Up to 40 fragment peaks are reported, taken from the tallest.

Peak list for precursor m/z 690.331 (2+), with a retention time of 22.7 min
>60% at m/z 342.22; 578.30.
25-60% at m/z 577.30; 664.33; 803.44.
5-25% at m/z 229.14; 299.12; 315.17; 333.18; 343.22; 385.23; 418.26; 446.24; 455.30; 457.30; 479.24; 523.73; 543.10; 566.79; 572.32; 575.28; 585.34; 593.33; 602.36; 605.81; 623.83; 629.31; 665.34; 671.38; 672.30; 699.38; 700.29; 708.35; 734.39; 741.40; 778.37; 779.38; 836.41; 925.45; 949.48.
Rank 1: NNILFNSPFNEA, 0.99
Elemental formula: C62H90N16O20
Explained intensity: 55%
Protein match: ATP-dependent bile acid permease (YBT1, P32386)
Location: 791-802
Protein's organism: Saccharomyces cerevisiae
Precursor neutral mass: 1378.647 Da
Peptide ends: one end was not made by the enzyme
Order not fixed by the main ion series: P8-F9, N10-A12
Explained peaks:
- 342.22: b3
- 664.33: y6
- 577.30: y5
- 803.44: b7
- 455.30: b4
- 333.18: y3
- 699.38: b6-NH3
- 229.14: b2
- 585.34: b5-NH3
- 665.34: y6 13C
- 315.17: y3-H2O
- 700.29: b6-NH3 13C
- 602.36: b5
- 925.45: y8
- 778.37: y7

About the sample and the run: The sample analysed here came from Saccharomyces cerevisiae. Sample details: strain: BY4741; material: isolated vacuoles; genotype: wild type; time: stationary phase. Digestion was done with trypsin. Fragment masses are of low resolution, good to about 0.5 m/z.